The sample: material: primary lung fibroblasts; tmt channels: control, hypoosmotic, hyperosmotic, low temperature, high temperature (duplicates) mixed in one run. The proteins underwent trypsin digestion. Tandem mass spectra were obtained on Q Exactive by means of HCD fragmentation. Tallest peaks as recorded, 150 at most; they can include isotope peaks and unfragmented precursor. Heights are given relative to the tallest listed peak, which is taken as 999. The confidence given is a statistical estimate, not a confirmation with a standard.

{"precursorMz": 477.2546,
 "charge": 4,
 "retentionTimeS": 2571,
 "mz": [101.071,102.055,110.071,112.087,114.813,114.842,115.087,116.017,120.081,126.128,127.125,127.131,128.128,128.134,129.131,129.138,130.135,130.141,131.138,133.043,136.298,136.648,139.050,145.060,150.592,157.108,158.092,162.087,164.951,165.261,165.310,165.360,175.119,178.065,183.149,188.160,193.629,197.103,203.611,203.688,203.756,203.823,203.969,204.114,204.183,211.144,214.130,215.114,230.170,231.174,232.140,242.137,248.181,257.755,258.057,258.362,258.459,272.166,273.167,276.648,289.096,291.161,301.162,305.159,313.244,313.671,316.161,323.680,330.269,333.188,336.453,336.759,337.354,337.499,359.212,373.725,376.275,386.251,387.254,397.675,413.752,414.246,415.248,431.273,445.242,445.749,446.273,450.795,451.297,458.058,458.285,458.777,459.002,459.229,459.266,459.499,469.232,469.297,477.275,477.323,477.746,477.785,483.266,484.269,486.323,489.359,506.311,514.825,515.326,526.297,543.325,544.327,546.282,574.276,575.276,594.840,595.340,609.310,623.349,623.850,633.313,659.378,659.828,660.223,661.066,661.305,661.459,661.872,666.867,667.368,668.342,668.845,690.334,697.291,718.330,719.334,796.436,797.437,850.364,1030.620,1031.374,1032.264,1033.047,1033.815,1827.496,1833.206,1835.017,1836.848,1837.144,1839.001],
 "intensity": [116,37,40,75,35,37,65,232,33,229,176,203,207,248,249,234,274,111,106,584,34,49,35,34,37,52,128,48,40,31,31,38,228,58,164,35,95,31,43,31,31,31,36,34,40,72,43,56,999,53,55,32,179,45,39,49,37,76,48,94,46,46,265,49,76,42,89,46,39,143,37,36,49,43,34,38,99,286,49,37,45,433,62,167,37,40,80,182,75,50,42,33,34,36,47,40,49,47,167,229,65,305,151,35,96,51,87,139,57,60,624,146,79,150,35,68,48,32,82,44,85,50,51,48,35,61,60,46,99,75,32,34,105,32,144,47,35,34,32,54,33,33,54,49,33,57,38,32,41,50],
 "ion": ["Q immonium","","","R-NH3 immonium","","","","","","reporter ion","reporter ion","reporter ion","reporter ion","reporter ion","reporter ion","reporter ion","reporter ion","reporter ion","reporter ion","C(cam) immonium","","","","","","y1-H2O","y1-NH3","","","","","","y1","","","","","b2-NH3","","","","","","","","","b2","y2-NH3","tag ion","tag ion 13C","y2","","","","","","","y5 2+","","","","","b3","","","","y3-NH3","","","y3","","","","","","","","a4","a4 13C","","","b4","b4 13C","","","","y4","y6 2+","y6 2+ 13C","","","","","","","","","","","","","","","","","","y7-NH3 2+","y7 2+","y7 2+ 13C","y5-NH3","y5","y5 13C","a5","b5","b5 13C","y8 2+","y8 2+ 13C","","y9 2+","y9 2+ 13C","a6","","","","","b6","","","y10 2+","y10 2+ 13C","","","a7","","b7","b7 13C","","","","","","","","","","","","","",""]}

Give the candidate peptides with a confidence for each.
RGSLC(+57.02)SGC(+57.02)QK(+229.16)PITGR
Probability correct: 99%

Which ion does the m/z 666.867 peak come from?
The ion y10 2+ gives the peak at m/z 666.867; it corresponds to the last 10 residues (SGCQKPITGR), charge 2+.